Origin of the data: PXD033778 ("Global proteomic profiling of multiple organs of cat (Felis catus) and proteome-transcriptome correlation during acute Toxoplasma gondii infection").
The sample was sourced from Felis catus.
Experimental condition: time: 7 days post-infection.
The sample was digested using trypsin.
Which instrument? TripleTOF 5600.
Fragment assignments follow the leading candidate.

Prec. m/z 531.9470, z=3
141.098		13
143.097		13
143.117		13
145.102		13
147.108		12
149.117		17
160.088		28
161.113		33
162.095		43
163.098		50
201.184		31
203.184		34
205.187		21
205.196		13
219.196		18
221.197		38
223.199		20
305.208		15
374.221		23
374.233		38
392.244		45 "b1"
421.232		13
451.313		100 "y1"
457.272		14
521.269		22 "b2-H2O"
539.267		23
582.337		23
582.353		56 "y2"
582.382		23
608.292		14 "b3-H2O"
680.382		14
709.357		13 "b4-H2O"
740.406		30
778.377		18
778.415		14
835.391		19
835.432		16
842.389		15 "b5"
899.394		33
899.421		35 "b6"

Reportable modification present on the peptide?
Yes. Modification entry: an iTRAQ 8-plex tag on the N-terminus, oxidation on M2 and an iTRAQ 8-plex tag on K9.

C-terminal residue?
Lysine (K)

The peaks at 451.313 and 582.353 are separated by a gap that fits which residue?
The residue matching the gap of 131.040 is methionine (M), residue mass 131.040.

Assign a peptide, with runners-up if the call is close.
(itraq8)-SM(ox)STDGLMK(itraq8)
Probability: 0.99

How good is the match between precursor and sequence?
m/z calculated: 531.9527. Resulting error: -10.8 ppm.

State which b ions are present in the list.
b1, b5 and b6.

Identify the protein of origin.
Citrate synthase (CS, A0ABI7ZYG6), residues 465 to 473.

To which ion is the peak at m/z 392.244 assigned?
The ion b1 accounts for m/z 392.244: the first residue (S), charge 1+.